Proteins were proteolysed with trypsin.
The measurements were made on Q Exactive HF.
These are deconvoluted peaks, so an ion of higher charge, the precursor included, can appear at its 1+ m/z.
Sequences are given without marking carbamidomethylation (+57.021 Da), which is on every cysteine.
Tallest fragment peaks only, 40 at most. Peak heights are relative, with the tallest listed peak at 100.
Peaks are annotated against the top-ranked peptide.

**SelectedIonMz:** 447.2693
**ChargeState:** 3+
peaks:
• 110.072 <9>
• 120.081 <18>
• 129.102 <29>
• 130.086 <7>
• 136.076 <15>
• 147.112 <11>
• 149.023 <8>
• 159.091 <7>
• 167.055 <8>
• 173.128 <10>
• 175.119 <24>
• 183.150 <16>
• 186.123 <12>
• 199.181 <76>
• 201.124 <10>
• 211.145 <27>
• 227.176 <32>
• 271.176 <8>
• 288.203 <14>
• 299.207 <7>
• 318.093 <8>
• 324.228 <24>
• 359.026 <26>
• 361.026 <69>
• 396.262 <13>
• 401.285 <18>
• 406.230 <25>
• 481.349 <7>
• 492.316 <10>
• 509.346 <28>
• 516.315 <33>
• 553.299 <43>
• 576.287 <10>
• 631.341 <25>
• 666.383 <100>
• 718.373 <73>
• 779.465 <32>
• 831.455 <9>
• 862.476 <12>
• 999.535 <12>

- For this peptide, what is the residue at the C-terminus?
  R, arginine.

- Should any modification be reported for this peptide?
  No, none.

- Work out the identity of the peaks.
  - y6, 718.373
- y4, 516.315
- b5, 509.346
- y5, 631.341
- y1, 175.119
- internal-PLI, 324.228
- y3, 401.285
- y2, 288.203
- b4, 396.262
- b2, 186.123
- b5-NH3, 492.316
- y7, 831.455
- y2-NH3, 271.176
- internal-SDD, 318.093
- a5, 481.349

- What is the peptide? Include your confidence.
  GKPLIISDDIIR
How sure: confident
Other candidates: nothing close